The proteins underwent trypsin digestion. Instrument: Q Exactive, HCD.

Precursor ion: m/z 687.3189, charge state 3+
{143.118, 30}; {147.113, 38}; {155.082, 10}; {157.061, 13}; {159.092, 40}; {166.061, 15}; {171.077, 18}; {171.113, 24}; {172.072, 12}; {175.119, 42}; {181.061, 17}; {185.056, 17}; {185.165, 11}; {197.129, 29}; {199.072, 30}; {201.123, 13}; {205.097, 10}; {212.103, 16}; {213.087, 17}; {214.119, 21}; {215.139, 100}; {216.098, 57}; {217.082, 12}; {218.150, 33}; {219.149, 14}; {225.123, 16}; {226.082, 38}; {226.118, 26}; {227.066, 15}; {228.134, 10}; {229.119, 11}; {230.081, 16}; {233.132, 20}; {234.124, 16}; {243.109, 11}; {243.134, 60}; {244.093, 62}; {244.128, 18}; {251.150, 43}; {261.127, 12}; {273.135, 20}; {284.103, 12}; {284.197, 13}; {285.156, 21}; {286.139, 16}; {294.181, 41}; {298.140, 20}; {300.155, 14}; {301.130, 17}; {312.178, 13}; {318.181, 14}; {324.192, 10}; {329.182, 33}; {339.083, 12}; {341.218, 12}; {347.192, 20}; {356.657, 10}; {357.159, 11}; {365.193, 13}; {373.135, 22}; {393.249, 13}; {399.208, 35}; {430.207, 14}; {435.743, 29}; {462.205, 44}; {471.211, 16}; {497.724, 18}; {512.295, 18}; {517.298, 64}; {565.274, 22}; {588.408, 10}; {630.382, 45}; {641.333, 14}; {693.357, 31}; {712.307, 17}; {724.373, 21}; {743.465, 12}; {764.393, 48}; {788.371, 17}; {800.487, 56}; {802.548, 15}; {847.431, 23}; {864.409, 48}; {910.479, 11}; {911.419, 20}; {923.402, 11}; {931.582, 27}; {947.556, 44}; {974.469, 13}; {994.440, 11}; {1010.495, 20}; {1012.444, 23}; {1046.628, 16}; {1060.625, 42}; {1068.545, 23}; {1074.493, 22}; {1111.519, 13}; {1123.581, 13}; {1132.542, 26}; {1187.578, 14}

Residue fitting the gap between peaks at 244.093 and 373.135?
The two peaks differ by 129.042; this matches glutamate (E), residue mass 129.043.

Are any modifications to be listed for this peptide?
Yes, the peptide is modified: oxidation on M10.

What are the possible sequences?
NEEADKWLYM[Oxidation]AGNEVFK [99%]

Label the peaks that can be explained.
147.113 -> y1, 294.181 -> y2, 393.249 -> y3, 197.129 -> y3(2+), 693.357 -> y6, 764.393 -> y7, 1074.493 -> y9, 1187.578 -> y10, 244.093 -> b2, 373.135 -> b3, 847.431 -> y8-CH4SO, 1010.495 -> y9-CH4SO, 1123.581 -> y10-CH4SO, 226.082 -> b2-H2O, 227.066 -> b2-NH3, 216.098 -> a2, 243.109 -> internal-AGN, 430.207 -> internal-DKW, 159.092 -> imm. W
Another precursor seems to contribute: IHNAEM[Oxidation]QTAVFGILGIEAK, charge 3, m/z 686.70; its peaks: 218.150 -> y2, 251.150 -> b2, 347.192 -> y3, 365.193 -> b3, 517.298 -> y5, 565.274 -> b5, 630.382 -> y6, 712.307 -> b6, 743.465 -> y7, 800.487 -> y8, 947.556 -> y9, 1046.628 -> y10, 1111.519 -> b10